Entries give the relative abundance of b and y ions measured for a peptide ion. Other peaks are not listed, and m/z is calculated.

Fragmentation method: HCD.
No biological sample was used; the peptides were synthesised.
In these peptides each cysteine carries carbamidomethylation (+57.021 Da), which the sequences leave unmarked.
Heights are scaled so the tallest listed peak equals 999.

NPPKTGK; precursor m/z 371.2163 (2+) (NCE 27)
{147.113, 118} "y1",
{204.134, 46} "y2",
{212.103, 149} "b2",
{265.668, 106} "y5 2+",
{305.182, 332} "y3",
{314.195, 986} "y6 2+",
{433.277, 58} "y4",
{530.330, 999} "y5",
{627.382, 463} "y6"

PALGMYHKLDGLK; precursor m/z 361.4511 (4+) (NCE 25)
{147.113, 168} "y1",
{159.113, 2} "y3 2+",
{169.097, 129} "b2",
{260.197, 32} "y2",
{270.833, 66} "y7 3+",
{273.168, 6} "y5 2+",
{282.181, 66} "b3",
{317.218, 238} "y3",
{325.187, 70} "y8 3+",
{337.216, 38} "y6 2+",
{337.853, 4} "b9 3+",
{339.203, 262} "b4",
{368.867, 14} "y9 3+",
{376.195, 62} "b10 3+",
{385.686, 12} "b7 2+",
{387.874, 31} "y10 3+",
{395.202, 5} "b11 3+",
{405.745, 530} "y7 2+",
{425.569, 130} "y11 3+",
{432.245, 100} "y4",
{432.897, 13} "b12 3+",
{449.248, 33} "y12 3+",
{449.734, 33} "b8 2+",
{470.243, 105} "b5",
{487.277, 306} "y8 2+",
{506.276, 20} "b9 2+",
{545.329, 125} "y5",
{552.797, 87} "y9 2+",
{563.789, 21} "b10 2+",
{581.308, 999} "y10 2+",
{592.300, 23} "b11 2+",
{633.307, 15} "b6",
{637.850, 146} "y11 2+",
{673.424, 184} "y6",
{770.365, 8} "b7",
{810.483, 63} "y7",
{973.547, 30} "y8"

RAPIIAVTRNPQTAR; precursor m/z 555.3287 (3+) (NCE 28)
{175.119, 999} "y1",
{228.146, 120} "b2",
{246.156, 50} "y2",
{311.705, 117} "b6 2+",
{343.683, 87} "y6 2+",
{361.240, 70} "b7 2+",
{438.282, 199} "b4",
{489.814, 443} "b9 2+",
{551.366, 235} "b5",
{557.310, 116} "y10 2+",
{572.315, 475} "y5",
{613.852, 72} "y11 2+",
{622.404, 346} "b6",
{659.391, 268} "b12 2+",
{686.358, 367} "y6",
{709.915, 139} "b13 2+",
{718.920, 517} "y13 2+",
{721.472, 130} "b7",
{745.434, 814} "b14 2+",
{754.439, 721} "y14 2+"

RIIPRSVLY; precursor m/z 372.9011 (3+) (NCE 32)
{182.081, 860} "y1",
{270.192, 103} "b2",
{295.165, 148} "y2",
{318.719, 449} "b5 2+",
{362.235, 999} "b6 2+",
{383.277, 155} "b3",
{411.769, 931} "b7 2+",
{468.311, 342} "b8 2+",
{822.531, 109} "b7"

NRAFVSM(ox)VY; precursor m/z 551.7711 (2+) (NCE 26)
{182.081, 362} "y1",
{271.151, 28} "b2",
{281.150, 224} "y2",
{294.666, 14} "b5 2+",
{338.182, 17} "b6 2+",
{342.188, 18} "b3",
{411.700, 149} "b7 2+",
{428.185, 32} "y3",
{461.234, 61} "b8 2+",
{489.257, 89} "b4",
{515.217, 66} "y4",
{588.325, 404} "b5",
{614.285, 7} "y5",
{675.357, 137} "b6",
{822.393, 999} "b7",
{921.461, 401} "b8"

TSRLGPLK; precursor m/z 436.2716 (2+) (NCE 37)
{147.113, 790} "y1",
{189.087, 26} "b2",
{258.150, 58} "b5 2+",
{260.197, 70} "y2",
{306.677, 156} "b6 2+",
{345.188, 201} "b3",
{357.250, 24} "y3",
{385.748, 19} "y7 2+",
{458.272, 43} "b4",
{515.294, 999} "b5",
{527.355, 29} "y5",
{612.346, 82} "b6",
{683.456, 23} "y6",
{725.430, 261} "b7",
{770.488, 85} "y7"

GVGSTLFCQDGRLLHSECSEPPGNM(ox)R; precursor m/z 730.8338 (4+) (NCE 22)
{157.097, 371} "b2",
{175.119, 19} "y1",
{214.119, 97} "b3",
{295.639, 35} "y5 2+",
{301.151, 80} "b4",
{344.166, 999} "y6 2+",
{402.198, 45} "b5",
{493.219, 31} "y4",
{515.282, 20} "b6",
{590.271, 255} "y5",
{619.289, 27} "y16 3+",
{673.312, 26} "b18 3+",
{687.324, 544} "y6",
{708.785, 33} "y12 2+",
{745.337, 83} "b20 3+",
{753.661, 93} "y19 3+",
{802.684, 279} "y20 3+",
{840.379, 160} "y21 3+",
{903.072, 73} "y23 3+",
{903.399, 262} "y8",
{916.072, 70} "b25 3+",
{922.079, 854} "y24 3+",
{1117.502, 215} "b20 2+"

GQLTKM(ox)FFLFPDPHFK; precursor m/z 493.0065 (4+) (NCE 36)
{147.113, 70} "y1",
{186.087, 276} "b2",
{216.124, 11} "y3 2+",
{264.650, 264} "y4 2+",
{294.181, 209} "y2",
{299.171, 43} "b3",
{322.164, 10} "y5 2+",
{370.690, 190} "y6 2+",
{431.240, 240} "y3",
{444.224, 42} "y7 2+",
{528.293, 999} "y4",
{643.320, 84} "y5",
{675.349, 40} "b6",
{740.373, 386} "y6",
{785.400, 37} "y12 2+",
{822.418, 30} "b7",
{887.441, 63} "y7",
{969.486, 13} "b8",
{1000.525, 16} "y8"